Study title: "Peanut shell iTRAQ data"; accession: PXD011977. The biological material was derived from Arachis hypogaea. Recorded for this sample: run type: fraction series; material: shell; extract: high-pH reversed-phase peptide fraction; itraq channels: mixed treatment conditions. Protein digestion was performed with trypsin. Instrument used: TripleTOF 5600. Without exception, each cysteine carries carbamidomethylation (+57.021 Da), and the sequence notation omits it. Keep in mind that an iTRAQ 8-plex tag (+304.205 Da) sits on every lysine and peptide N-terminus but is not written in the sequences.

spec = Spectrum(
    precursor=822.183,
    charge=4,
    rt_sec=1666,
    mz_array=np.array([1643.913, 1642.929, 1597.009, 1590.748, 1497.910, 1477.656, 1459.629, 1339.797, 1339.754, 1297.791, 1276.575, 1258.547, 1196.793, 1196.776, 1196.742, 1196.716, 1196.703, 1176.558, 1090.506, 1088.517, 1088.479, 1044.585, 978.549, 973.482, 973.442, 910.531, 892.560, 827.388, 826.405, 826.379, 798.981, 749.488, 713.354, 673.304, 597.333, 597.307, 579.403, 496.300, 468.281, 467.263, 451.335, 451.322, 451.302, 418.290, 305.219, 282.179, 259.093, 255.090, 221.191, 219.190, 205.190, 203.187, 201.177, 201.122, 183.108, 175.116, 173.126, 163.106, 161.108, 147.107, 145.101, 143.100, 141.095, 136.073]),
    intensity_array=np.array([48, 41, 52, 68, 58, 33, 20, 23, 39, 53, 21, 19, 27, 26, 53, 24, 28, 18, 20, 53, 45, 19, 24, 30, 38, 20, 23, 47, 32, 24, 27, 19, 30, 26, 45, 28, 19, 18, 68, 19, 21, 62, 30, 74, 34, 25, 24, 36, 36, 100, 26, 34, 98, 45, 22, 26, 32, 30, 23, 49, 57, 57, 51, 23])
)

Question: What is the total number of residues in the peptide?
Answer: 21 residues.

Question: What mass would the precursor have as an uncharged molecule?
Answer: Applying (m/z − 1.00728) × 4 yields 3284.703 Da.

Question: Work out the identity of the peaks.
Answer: 136.073: Imm-Y | 451.322: y1 | 468.281: b1 | 597.307: b2 | 798.981: y9++ | 826.379: b4 | 973.442: b5 | 1088.479: b6 | 1196.742: y5 | 1258.547: b8-H2O | 1276.575: b8 | 1297.791: y6 | 1459.629: b10-H2O | 1477.656: b10 | 1497.910: y8 | 1590.748: b11 | 1597.009: y9

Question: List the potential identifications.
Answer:
#1 YEDNFDSTSNLVVTVTPTDKK 0.99

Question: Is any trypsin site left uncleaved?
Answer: 1: after K20.

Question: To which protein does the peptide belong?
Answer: 23 kDa subunit of oxygen evolving system of photosystem II (Ahy_A07g031437, A0A445C3V2), residues 122 to 142; number of other genes with the same peptide: 1.

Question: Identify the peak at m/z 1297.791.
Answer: It is y6 at m/z 1297.791: the last 6 residues (TPTDKK), charge 1+.

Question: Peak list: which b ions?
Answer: b1, b2, b4, b5, b6, b8, b10 and b11.